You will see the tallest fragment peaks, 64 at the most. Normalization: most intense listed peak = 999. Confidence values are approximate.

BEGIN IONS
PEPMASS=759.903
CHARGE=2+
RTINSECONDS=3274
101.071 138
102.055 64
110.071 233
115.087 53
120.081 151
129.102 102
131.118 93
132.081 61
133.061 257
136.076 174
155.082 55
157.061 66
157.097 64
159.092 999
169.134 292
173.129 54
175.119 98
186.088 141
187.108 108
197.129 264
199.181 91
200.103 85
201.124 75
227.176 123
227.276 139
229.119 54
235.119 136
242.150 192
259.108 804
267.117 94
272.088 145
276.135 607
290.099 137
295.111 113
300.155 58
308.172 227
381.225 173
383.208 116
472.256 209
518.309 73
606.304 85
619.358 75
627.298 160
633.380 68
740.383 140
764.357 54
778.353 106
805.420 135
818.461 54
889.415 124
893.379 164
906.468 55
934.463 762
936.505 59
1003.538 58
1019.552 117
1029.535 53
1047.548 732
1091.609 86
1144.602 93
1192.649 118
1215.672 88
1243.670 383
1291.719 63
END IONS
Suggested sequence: AVHPLTGEEIPVWA (near certain)
Molecular formula: C71H107N17O20
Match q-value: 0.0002
Interpreted peaks: 159.092 -> imm. W, 934.463 -> b9, 1047.548 -> b10, 276.135 -> y2, 1243.670 -> b12, 169.134 -> PV-CO internal, 197.129 -> PV internal, 110.071 -> imm. H, 308.172 -> b3, 472.256 -> y4, 627.298 -> PLTGEE internal, 235.119 -> HP internal, 805.420 -> b8, 1019.552 -> a10, 383.208 -> PVW internal, 1144.602 -> b11, 1215.672 -> a12, 619.358 -> b6, 518.309 -> b5, 102.055 -> imm. E, 906.468 -> a9, 1029.535 -> b10-H2O

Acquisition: Enzymatic digestion was performed using trypsin. Fragmentation used: HCD.